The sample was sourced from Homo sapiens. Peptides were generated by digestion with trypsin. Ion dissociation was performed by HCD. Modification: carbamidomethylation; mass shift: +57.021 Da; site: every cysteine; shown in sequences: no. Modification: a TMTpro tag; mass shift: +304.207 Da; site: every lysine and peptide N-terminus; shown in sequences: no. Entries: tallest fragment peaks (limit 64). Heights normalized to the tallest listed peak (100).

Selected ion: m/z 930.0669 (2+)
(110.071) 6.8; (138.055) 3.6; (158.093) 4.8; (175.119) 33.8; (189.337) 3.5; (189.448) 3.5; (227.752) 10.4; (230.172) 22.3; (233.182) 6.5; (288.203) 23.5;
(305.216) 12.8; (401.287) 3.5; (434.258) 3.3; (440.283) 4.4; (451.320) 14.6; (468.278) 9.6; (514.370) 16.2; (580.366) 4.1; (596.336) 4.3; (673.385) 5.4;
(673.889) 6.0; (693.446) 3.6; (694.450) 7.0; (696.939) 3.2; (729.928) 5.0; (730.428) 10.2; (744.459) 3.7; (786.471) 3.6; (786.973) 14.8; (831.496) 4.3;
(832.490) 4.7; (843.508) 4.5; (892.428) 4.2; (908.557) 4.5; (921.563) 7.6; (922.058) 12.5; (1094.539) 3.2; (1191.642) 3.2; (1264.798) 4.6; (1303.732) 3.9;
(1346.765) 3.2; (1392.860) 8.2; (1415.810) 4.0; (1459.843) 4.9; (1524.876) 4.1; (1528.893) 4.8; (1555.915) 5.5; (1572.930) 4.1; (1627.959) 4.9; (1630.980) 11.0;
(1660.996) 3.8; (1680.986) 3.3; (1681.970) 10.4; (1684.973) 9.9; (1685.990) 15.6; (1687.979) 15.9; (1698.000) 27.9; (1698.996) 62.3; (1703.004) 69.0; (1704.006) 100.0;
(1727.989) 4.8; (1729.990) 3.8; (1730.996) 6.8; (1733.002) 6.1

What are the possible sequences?
YQKSTELLIR, probability 0.99

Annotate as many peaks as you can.
158.093 y1-17
175.119 y1
288.203 y2
305.216 whole tag
401.287 y3
440.283 a1
468.278 b1
514.370 y4
596.336 b2
673.385 b6^2+
673.889 b6^2+ isotope
729.928 b7^2+
744.459 y6
786.471 b8^2+
831.496 y7

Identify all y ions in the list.
y1, y2, y3, y4, y6 and y7.

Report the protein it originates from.
Histone H3.3 (H3-3A, P84243), residues 55 to 64; it is shared, with other genes numbering 5.

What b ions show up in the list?
b1, b2, b6, b7 and b8.

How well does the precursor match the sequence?
From the calculated m/z, 930.0659, an error of +1.0 ppm follows.